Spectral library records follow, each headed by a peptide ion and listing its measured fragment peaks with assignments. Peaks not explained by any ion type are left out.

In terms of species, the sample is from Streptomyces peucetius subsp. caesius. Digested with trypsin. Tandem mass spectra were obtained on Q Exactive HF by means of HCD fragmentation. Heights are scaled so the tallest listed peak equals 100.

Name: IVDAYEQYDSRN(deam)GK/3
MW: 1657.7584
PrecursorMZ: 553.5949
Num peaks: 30
129.102 25 y1-H2O
130.087 6 y1-NH3
136.076 100 imm(Y)
147.113 8 y1
159.076 15 int DA-CO
185.165 75 a2
187.071 8 int DA
204.135 31 y2
207.113 8 int AY-CO
213.161 14 b2
215.102 5 int VD
235.110 5 int AY
265.120 6 int YE-CO
286.140 13 int VDA
293.114 15 int YE
350.136 9 int DAY
359.168 10 int DSR
475.721 8 y8-H2O++
479.181 10 int DAYE
540.242 8 y9-H2O++
562.294 36 b5
677.321 12 y6
723.808 17 y12++
773.345 7 y13++
822.365 6 y7-H2O
840.386 22 y7
950.424 6 y8-H2O
951.423 14 y8-NH3
968.440 16 y8
1097.482 14 b9
Confidence in the match: confident

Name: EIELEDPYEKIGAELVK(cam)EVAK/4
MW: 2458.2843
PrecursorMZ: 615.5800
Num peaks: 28
201.123 5 y2-NH3
215.139 100 a2
217.082 5 int ED-CO
218.150 13 y2
225.124 33 b2-H2O
233.128 22 int PY-CO
243.134 32 b2
245.077 11 int ED
261.125 11 int PY
317.220 7 y3
354.166 18 b3-H2O
390.165 16 int PYE
446.262 8 y4
486.786 5 y8++
505.195 6 int EDPY
518.262 10 int PYEK
550.818 6 y10++
577.660 30 y15+++
631.379 20 y5
671.417 11 y12++
730.441 17 y6
735.928 8 y13++
843.531 11 y7
865.993 23 y15++
923.498 5 y16++
1043.609 5 y9
1100.630 27 y10
1213.706 12 y11
Confidence in the match: fairly confident

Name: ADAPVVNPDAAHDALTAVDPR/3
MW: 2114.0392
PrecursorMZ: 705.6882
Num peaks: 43
157.134 3 int AL-CO
158.092 2 y1-NH3
159.076 2 a2
169.098 4 int AP
169.133 13 int PV-CO
175.119 14 y1
185.129 2 int AL
187.071 9 b2
197.129 12 int PV
199.145 2 int VV
212.103 2 int NP
213.088 1 int PD
214.118 2 int VN
230.113 3 a3
254.161 3 y2-H2O
255.145 4 y2-NH3
258.109 3 b3
268.165 2 int APV
272.172 100 y2
284.124 3 int DAP
296.198 4 int PVV
311.171 2 int VNP
313.187 1 int VVN
324.130 2 int AHD
337.151 1 b4-H2O
355.161 2 b4
383.193 1 int DAPV
410.238 3 int PVVN
454.230 3 b5
492.219 1 int PDAAH
557.304 2 y5
607.244 1 int PDAAHD
658.345 3 y6
724.856 3 y14++
771.434 2 y7
781.881 2 y15++
831.413 3 y16++
842.476 3 y8
856.420 1 b18-NH3++
880.942 2 y17++
957.494 2 y9
1094.564 3 y10
1448.704 1 y14
Confidence in the match: confident

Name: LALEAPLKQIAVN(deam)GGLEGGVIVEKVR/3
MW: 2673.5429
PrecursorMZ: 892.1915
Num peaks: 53
185.129 57 b2
201.124 9 int VE-CO
211.145 9 int PL
214.155 9 int QI-CO
215.140 7 int LE-CO
229.118 7 int VE
230.077 17 int N(deam)GG
242.150 9 int QI
243.134 25 int LE
274.188 14 y2
298.213 19 b3
314.171 34 int ALE
339.240 24 int PLK
343.163 8 int AVN(deam)G
385.208 24 int ALEA
399.262 7 a4
402.284 20 y3
427.255 17 b4
467.298 11 int PLKQ
470.297 9 a5
478.797 14 y9++
498.293 10 b5
531.324 19 y4
539.333 7 b10++
543.318 11 y10++
580.383 14 int PLKQI
595.345 7 b6
628.365 9 y12++
630.395 33 y5
651.418 32 int PLKQIA
656.887 17 y13++
714.394 23 y14++
743.478 42 y6
763.930 13 y15++
842.546 8 y7
899.576 23 y8
946.571 7 b9-H2O
956.589 100 y9
964.586 27 b9
1077.660 12 b10
1085.635 57 y10
1089.129 10 y21++
1089.637 17 y21++ isotope
1124.653 8 y22++
1148.709 22 b11
1198.709 10 y11
1247.773 17 b12
1255.727 12 y12
1312.756 35 y13
1410.766 9 y14-NH3
1427.786 72 y14
1526.848 22 y15
1597.884 13 y16
Confidence in the match: confident